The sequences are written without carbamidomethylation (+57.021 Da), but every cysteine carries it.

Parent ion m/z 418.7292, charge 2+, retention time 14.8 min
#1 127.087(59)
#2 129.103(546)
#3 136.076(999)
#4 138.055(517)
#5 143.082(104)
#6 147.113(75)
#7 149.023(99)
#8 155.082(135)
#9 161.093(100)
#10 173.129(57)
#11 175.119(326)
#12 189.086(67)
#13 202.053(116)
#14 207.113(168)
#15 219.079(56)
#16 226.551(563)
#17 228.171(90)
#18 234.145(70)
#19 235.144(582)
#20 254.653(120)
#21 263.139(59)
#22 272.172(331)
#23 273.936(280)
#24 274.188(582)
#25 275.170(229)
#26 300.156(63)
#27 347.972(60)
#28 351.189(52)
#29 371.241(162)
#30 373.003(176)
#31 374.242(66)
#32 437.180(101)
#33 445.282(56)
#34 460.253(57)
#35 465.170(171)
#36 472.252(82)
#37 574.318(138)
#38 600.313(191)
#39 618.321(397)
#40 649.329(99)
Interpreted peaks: 275.170: y2 +KQ, 374.242: y3 +V, 445.282: y4 +A, 574.318: y5 +E, 263.139: b2 +YV, 235.144: a2, 300.156: internal VEA, 136.076: immonium Y
Rank 1: YVEAVKQ
Match confidence: 0.95
Modifications: none | Molecular formula: C38H61N9O12 | Matched intensity: 27% | Bond coverage: 4 of 6 | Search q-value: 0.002 | Precursor neutral mass: 835.444 Da | Order taken from the database: Y1-V2, K6-Q7

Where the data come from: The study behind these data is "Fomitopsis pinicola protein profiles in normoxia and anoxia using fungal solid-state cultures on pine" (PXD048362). The sample was obtained from Fomitopsis pinicola. Enzyme: trypsin. Acquired on Orbitrap Exploris 480.